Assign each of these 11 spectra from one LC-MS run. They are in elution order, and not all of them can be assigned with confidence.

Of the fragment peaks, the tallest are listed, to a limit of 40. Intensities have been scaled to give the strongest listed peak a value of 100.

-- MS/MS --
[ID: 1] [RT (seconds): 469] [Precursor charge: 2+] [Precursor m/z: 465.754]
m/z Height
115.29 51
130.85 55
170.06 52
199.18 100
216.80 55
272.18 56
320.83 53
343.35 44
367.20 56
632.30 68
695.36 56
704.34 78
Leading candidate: LIEAHYGK
Certainty: 90%
Calculated mass: 929.4971 Da
Bonds covered: 2 of 7
Order taken from the database: E3-H5, Y6-K8
Peak identities: 367.20: y3, 704.34: y6, 199.18: a2

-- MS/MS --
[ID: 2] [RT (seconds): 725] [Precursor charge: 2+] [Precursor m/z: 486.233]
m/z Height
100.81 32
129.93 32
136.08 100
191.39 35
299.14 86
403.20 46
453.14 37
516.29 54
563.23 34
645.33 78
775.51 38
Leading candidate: YYEIGNGR
Certainty: 90%
Calculated mass: 970.4508 Da
Bonds covered: 3 of 7
Order taken from the database: G5-R8
Peak identities: 403.20: y4, 516.29: y5, 645.33: y6, 299.14: a2, 136.08: immonium Y

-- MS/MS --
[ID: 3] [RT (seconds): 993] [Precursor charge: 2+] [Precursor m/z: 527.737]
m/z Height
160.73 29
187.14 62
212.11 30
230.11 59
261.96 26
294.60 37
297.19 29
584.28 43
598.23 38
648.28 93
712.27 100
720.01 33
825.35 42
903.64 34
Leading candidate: GATLNM[Oxidation]EM[Oxidation]R
Certainty: 90%
Calculated mass: 1053.4583 Da
Bonds covered: 3 of 8
Order taken from the database: G1-T3, M6-R9
Peak identities: 598.23: y4, 712.27: y5, 825.35: y6, 230.11: b3, 648.28: y5-CH4SO, 212.11: b3-H2O

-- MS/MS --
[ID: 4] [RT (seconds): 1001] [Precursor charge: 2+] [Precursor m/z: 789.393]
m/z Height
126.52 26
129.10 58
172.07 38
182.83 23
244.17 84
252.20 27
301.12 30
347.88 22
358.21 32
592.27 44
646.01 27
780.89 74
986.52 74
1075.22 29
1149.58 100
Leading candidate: NGEKYGIEEVTNPK
Certainty: 90%
Calculated mass: 1576.7733 Da
Bonds covered: 6 of 13
Order taken from the database: N1-G2, G6-T11, P13-K14
Peak identities: 244.17: y2, 358.21: y3, 986.52: y9, 1149.58: y10, 172.07: b2, 301.12: b3, 592.27: b5, 129.10: y1-H2O, 780.89: p-NH3 2+

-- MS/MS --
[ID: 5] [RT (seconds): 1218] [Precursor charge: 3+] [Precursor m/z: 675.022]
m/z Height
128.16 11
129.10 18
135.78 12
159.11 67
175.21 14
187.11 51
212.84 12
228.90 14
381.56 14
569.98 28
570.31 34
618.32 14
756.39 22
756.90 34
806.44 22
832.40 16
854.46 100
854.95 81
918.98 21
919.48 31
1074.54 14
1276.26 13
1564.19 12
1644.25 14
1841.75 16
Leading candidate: SVEPVYIRPSYAEEQKK
Certainty: 90%
Calculated mass: 2022.0422 Da
Bonds covered: 4 of 16
Order taken from the database: S1-V2, P4-V5, Y6-I7, R8-K17
Peak identities: 618.32: y10 2+, 756.39: y12 2+, 854.46: y14 2+, 569.98: y14 3+, 918.98: y15 2+, 187.11: b2, 129.10: y1-H2O, 159.11: a2, 570.31: y14 3+ isotope, 756.90: y12 2+ isotope, 919.48: y15 2+ isotope

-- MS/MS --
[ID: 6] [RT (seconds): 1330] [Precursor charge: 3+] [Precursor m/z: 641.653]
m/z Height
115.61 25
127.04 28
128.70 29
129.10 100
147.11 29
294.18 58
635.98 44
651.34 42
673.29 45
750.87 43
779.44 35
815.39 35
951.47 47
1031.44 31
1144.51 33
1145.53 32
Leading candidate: NRDTGEQETLKIDEFK
Certainty: 90%
Calculated mass: 1921.9381 Da
Bonds covered: 7 of 15
Order taken from the database: N1-E6, Q7-T9, I12-D13
Peak identities: 147.11: y1, 294.18: y2, 651.34: y5, 779.44: y6, 673.29: b6, 1031.44: b9, 1144.51: b10, 750.87: b13 2+, 815.39: b14 2+, 129.10: y1-H2O, 635.98: p-NH3 3+

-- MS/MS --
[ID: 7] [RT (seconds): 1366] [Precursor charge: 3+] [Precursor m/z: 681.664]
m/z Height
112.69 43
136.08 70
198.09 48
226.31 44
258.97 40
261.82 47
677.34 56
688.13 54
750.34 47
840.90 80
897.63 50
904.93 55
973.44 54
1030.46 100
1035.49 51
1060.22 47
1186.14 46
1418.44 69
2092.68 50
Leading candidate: AYQEAGRYGDALAVASSADK
Certainty: 60%
Peak identities: 677.34: y7, 840.90: y17 2+, 904.93: y18 2+, 136.08: immonium Y

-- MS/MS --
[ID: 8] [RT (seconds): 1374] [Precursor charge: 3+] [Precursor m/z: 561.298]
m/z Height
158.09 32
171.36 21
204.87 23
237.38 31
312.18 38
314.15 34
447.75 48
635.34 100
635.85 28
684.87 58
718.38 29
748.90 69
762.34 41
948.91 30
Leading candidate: NAQVIFDSRLPEHR
Certainty: 90%
Calculated mass: 1680.8696 Da
Bonds covered: 5 of 13
Order taken from the database: N1-A2, I5-D7, S8-E12, H13-R14
Peak identities: 312.18: y2, 447.75: y7 2+, 635.34: y10 2+, 684.87: y11 2+, 748.90: y12 2+, 314.15: b3, 158.09: a2

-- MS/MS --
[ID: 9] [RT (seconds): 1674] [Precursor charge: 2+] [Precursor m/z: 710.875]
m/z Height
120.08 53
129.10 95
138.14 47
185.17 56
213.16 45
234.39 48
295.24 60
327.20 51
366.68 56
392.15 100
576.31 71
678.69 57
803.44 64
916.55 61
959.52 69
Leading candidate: FEDLLNLDSARK
Certainty: 90%
Calculated mass: 1419.7358 Da
Bonds covered: 3 of 11
Order taken from the database: F1-D3, N6-L7, D8-K12
Peak identities: 576.31: y5, 803.44: y7, 392.15: b3, 129.10: y1-H2O, 120.08: immonium F

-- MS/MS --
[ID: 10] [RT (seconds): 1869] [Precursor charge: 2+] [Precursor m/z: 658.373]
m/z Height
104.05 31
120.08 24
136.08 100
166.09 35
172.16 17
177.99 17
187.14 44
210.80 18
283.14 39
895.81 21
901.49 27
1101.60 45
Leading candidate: TISITNGMPILR
Certainty: 60%
Peak identities: 901.49: y8, 1101.60: y10, 187.14: a2, 104.05: immonium M

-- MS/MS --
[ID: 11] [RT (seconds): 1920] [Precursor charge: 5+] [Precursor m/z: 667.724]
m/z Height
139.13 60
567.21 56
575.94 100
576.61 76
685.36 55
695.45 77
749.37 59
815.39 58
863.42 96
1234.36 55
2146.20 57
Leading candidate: YAEEALKYNLDGLEPMEDYEEHPPKVVR
Certainty: 60%
Peak identities: 695.45: y6, 749.37: y12 2+, 863.42: y14 2+, 575.94: y14 3+

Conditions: In terms of species, the sample is from Eubacterium maltosivorans. Eubacterium maltosivorans, a human gut bacterium, was grown on different quaternary amines (carnitine, choline, betaine) and a further condition to identify proteins such as trimethylamine methyltransferases and bacterial microcompartment proteins involved in their degradation. Each condition was done in two biological replicates and analysed by shotgun proteomics. Experimental condition: material: cells; medium: basal medium with 2.5 g/L peptone and 2.5 g/L yeast extract; time: late exponential phase. Peptides were produced with trypsin as the protease. Fragmentation: HCD; instrument: Orbitrap Exploris 480.